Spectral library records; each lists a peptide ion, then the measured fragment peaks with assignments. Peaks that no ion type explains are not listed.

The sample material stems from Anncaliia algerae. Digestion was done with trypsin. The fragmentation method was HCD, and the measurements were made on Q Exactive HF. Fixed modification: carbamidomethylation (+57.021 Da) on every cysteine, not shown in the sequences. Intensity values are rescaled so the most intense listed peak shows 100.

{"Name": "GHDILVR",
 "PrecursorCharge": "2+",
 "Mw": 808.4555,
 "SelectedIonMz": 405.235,
 "peaks": {"110.072": [30, "immonium H"], "112.087": [3, "immonium R-NH3"], "158.092": [6, "y1-NH3+"], "167.093": [53, "a2+"], "175.119": [40, "y1+"], "185.165": [6, "int(LV-CO)"], "195.088": [85, "b2+"], "199.181": [2, "int(IL-CO)"], "201.123": [3, "int(DI-CO)"], "213.159": [4, "int(LV)"], "227.174": [3, "int(IL)"], "229.118": [9, "int(DI)"], "253.092": [9, "int(HD)"], "257.161": [11, "y2-NH3+"], "274.187": [9, "y2+"], "292.104": [10, "b3-H2O+"], "310.114": [20, "b3+"], "342.201": [8, "int(DIL)"], "367.719": [1, "y6-H2O++"], "370.246": [6, "y3-NH3+"], "376.724": [25, "y6++"], "387.271": [17, "y3+"], "395.201": [3, "a4+"], "423.199": [4, "b4+"], "500.355": [43, "y4+"], "536.282": [4, "b5+"], "598.355": [3, "y5-NH3+"], "615.382": [100, "y5+"]}}
Posterior probability: 0.99

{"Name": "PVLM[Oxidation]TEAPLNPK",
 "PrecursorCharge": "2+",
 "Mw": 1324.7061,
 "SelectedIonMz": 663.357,
 "peaks": {"102.055": [18, "immonium E"], "129.102": [61, "y1-H2O+"], "147.113": [32, "y1+"], "169.133": [31, "a2+"], "197.128": [36, "b2+"], "226.155": [22, "y2-H2O+"], "244.165": [100, "y2+"], "341.180": [26, "y3-NH3+"], "358.208": [39, "y3+"], "551.321": [14, "y5-NH3+"], "568.345": [100, "y5+"], "639.383": [55, "y6+"], "768.424": [22, "y7+"], "869.465": [38, "y8+"]}}
Posterior probability: 0.99

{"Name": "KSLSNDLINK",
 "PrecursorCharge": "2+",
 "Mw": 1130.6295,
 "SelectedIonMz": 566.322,
 "peaks": {"129.102": [100, "y1-H2O+"], "130.086": [17, "y1-NH3+"], "147.113": [18, "y1+"], "244.130": [9, "y2-NH3+"], "261.156": [36, "y2+"], "374.239": [5, "y3+"], "487.326": [7, "y4+"], "645.319": [11, "b6+"], "758.404": [11, "b7+"], "803.423": [5, "y7+"], "916.512": [8, "y8+"], "1003.538": [19, "y9+"]}}
Posterior probability: 0.99